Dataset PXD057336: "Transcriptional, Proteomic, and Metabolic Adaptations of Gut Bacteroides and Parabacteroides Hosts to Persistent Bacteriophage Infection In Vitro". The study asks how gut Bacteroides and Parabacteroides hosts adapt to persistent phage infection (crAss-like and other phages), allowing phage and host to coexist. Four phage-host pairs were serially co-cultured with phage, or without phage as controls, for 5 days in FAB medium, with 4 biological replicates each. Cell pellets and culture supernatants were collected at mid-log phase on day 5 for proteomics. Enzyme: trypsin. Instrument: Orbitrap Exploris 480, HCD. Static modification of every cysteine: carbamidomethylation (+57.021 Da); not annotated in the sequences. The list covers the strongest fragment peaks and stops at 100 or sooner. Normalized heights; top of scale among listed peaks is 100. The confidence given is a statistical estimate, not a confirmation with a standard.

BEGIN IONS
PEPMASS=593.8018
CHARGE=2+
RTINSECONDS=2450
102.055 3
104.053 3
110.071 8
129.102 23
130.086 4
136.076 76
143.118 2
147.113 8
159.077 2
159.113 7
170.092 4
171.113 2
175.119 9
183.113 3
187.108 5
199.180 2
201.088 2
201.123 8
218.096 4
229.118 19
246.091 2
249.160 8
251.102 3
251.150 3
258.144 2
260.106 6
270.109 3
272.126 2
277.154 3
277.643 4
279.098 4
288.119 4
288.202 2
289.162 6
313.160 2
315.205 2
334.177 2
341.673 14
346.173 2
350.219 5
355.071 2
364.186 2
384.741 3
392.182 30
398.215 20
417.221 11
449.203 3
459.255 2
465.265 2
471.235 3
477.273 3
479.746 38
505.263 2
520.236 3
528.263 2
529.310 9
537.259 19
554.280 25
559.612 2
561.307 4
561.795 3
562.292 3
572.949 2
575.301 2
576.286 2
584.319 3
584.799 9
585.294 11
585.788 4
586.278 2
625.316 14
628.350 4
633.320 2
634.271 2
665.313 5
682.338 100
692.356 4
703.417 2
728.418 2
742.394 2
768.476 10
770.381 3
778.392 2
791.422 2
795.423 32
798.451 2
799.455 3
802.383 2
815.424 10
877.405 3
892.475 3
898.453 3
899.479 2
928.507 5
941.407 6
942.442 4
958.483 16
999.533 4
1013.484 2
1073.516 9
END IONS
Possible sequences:
1) LDYLGAHQNR (confident)
Theoretical neutral mass: 1185.5891 Da | Precursor mass error: -0.0 ppm | Stretches of unproven order: none
Interpreted peaks: 175.12: y1, 289.16: y2, 417.22: y3, 554.28: y4, 625.32: y5, 313.16: y5²⁺, 682.34: y6, 341.67: y6²⁺, 795.42: y7, 398.22: y7²⁺, 958.48: y8, 479.75: y8²⁺, 1073.52: y9, 537.26: y9²⁺, 229.12: b2, 392.18: b3, 505.26: b4, 562.29: b5, 633.32: b6, 770.38: b7, 665.31: y6-NH3, 778.39: y7-NH3, 471.24: y8-NH3²⁺, 201.12: a2, 364.19: a3, 477.27: a4, 584.80: precursor-H2O²⁺, 585.29: precursor-NH3²⁺, 143.12: LG-CO internal, 171.11: LG internal, 249.16: YL-CO internal, 251.10: DY-CO internal, 277.15: YL internal, 279.10: DY internal, 334.18: YLG internal, 449.20: DYLG internal, 110.07: immonium H, 136.08: immonium Y